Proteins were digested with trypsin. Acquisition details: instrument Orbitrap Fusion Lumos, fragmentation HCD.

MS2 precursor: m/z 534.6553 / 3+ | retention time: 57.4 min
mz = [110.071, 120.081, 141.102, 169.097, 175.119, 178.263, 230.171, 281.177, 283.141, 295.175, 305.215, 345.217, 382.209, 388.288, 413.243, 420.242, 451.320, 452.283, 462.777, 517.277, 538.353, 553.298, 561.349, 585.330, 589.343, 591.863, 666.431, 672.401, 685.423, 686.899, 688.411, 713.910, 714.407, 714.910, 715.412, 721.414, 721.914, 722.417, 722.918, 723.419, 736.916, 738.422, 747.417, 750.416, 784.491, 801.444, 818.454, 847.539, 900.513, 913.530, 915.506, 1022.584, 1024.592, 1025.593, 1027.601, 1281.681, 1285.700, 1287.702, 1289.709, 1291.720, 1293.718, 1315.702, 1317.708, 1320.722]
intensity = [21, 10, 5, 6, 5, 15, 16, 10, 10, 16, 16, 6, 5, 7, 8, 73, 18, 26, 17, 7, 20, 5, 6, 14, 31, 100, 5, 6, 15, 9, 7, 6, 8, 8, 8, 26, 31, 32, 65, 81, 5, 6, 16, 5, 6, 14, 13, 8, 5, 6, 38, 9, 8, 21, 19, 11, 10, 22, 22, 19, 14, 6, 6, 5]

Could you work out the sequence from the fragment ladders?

A neutral mass of 1600.944 Da follows from the precursor at m/z 534.6553 with charge 3+.

y series read C-terminus first; origin at water plus a proton (19.018):
y1 451.320: +432.302 = K(+304.21)
y2 538.353: +87.033 = S
y3 685.423: +147.070 = F
y4 784.491: +99.068 = V
y5 913.530: +129.039 = E
Interval from the last y ion to the full peptide (MH+): 688.42 = unidentified residues

So far the sequence reads [688.42]EVFSK[+304.2071], with masses in place of the unread parts.

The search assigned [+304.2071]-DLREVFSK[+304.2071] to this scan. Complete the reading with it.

688.42 = [+304.2071]-DLR (calculated 688.419)
The peptide's calculated mass is 1600.943 Da.

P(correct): 99%
Peak assignments: imm F (120.081) | intact tag (305.215) | b3++ (345.217) | b1+ (420.242) | y1+ (451.320) | y2+ (538.353) | y7++ (591.863) | b3-NH3+ (672.401) | y3+ (685.423) | y4+ (784.491) | b4-NH3+ (801.444) | b5-NH3+ (900.513) | y5+ (913.530)